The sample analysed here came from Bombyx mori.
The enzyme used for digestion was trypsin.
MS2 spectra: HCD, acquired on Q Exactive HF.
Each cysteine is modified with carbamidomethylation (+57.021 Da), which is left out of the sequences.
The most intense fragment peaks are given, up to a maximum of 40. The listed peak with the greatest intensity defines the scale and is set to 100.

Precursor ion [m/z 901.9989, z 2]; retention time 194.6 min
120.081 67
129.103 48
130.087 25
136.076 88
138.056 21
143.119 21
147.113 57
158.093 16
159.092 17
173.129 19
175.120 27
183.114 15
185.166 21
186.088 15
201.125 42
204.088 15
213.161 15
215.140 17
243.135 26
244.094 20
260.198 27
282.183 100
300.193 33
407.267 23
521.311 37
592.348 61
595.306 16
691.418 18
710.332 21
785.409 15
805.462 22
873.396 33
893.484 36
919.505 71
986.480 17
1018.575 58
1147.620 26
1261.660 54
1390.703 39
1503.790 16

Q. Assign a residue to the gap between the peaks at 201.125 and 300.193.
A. The gap is 99.068, which matches valine (V), residue mass 99.068.

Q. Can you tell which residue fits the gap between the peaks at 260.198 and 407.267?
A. Peak-to-peak difference 147.069; matches phenylalanine (F), residue mass 147.068.

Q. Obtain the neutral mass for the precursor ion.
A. The neutral mass is 1801.983 Da, from (m/z − 1.00728) × 2.

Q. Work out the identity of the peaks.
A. 147.113 -> y1 | 260.198 -> y2 | 407.267 -> y3 | 521.311 -> y4 | 592.348 -> y5 | 691.418 -> y6 | 805.462 -> y7 | 919.505 -> y8 | 1018.575 -> y9 | 1147.620 -> y10 | 1261.660 -> y11 | 1390.703 -> y12 | 1503.790 -> y13 | 201.125 -> b2 | 300.193 -> b3 | 785.409 -> b7 | 129.103 -> y1-H2O | 130.087 -> y1-NH3 | 183.114 -> b2-H2O | 282.183 -> b3-H2O | 173.129 -> a2 | 893.484 -> parent-NH3++ | 158.093 -> internal-AN-CO | 185.166 -> internal-VL-CO | 186.088 -> internal-AN | 213.161 -> internal-VL | 215.140 -> internal-LE-CO | 243.135 -> internal-LE | 244.094 -> internal-EN | 120.081 -> Imm-F

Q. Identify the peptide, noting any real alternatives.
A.
1. LSVLENEVNNVANFIK (confidence 0.99)

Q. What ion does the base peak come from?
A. The peak at m/z 282.183 belongs to b3-H2O, i.e. the first 3 residues (LSV), charge 1+ after loss of water.

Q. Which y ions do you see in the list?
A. y1, y2, y3, y4, y5, y6, y7, y8, y9, y10, y11, y12 and y13.

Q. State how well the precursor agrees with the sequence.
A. Against the calculated m/z of 901.9860, the error is +14.3 ppm.

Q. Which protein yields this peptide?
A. Alanine--tRNA ligase, cytoplasmic (P21894), residues 768 to 783.